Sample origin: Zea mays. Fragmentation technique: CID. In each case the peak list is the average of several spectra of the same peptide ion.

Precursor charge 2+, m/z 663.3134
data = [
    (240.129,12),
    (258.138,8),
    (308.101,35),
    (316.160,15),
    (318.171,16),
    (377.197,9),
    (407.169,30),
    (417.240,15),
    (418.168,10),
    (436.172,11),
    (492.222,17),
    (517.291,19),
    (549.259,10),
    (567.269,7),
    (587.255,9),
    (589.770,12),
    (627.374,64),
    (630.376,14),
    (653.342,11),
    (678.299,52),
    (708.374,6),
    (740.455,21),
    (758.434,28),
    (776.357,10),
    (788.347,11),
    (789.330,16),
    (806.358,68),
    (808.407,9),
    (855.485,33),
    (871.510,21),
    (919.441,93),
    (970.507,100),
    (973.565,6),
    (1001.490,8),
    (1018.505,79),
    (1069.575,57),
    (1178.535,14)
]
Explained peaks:
y_3: 377.197
y_4: 492.222
y_5: 678.299
y_6: 806.358
y_7: 919.441
y_8: 1018.505
y_9: 1178.535
y_9²⁺: 589.770
b_2: 308.101
b_3: 407.169
y_2-H2O: 258.138
y_6-H2O: 788.347
y_6-NH3: 789.330
Ranked matches:
  FC[Carbamidomethyl]VLQWDTEK (confidence 99%)
Matched intensity: 46%
Cleavages seen: 7 of 9
Residues whose order the peaks leave open: T8-K10